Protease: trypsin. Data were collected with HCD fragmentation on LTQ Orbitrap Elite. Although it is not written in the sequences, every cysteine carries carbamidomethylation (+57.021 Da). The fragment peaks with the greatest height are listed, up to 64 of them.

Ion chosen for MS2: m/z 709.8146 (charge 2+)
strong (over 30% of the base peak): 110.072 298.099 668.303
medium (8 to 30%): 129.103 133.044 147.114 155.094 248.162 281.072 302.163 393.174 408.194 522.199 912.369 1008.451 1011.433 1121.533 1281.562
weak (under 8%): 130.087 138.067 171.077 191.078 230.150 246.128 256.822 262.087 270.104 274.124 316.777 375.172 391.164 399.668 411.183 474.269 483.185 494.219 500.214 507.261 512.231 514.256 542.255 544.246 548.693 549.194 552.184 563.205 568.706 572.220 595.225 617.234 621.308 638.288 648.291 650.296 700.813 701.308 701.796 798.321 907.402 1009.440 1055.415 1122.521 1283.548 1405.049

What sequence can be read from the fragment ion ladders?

The uncharged mass of the precursor at m/z 709.8146 (2+) is 1417.615 Da.

y series read C-terminus first; origin at water plus a proton (19.018):
y1 147.114: +128.096 = K
y2 248.162: +101.048 = T
y3 408.194: +160.032 = C(+57.02)
y4 507.261: +99.067 = V
y5 621.308: +114.047 = N
y? 907.402: +286.094 = a gap, left open
y? 1008.451: +101.049 = T
y? 1121.533: +113.082 = L/I
y? 1281.562: +160.029 = C(+57.02)
Step from the final y ion to the whole peptide (MH+): 137.06 = H

The b series is read from the N-terminus and starts from a proton (1.007):
b2 298.099: +297.092 = tentatively C(+57.02) + H, order unknown
b3 411.183: +113.084 = L/I
b4 512.231: +101.048 = T
b? 798.321: +286.090 = a gap, left open
b? 912.369: +114.048 = N
b? 1011.433: +99.064 = V
Subtracting water and the last b ion from MH+: 389.18 = a gap, left open

Partial sequence: HCLT<286.090>NVCTK. Mass does not tell L from I, so L stands for either.

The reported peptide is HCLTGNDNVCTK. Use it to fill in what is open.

286.090: GND, 286.091 by calculation
Calculated mass 1417.608 Da; observed 1417.615 Da.

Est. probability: 0.99
Peak labels:
mz,ion
110.072,imm H
298.099,b2
408.194,y3
1121.533,y10
248.162,y2
1008.451,y9
912.369,b8
1281.562,y11
147.114,y1
133.044,imm C(cam)
129.103,y1-18
393.174,b3-18
1011.433,b9
246.128,CL-28 internal
701.308,parent-17(2+)
907.402,y8
621.308,y5
270.104,a2
798.321,b7
411.183,b3
512.231,b4
130.087,y1-17
262.087,CT internal
274.124,CL internal
230.150,y2-18
494.219,b4-18
375.172,CLT internal
700.813,parent-18(2+)
507.261,y4
399.668,b7(2+)
391.164,y3-17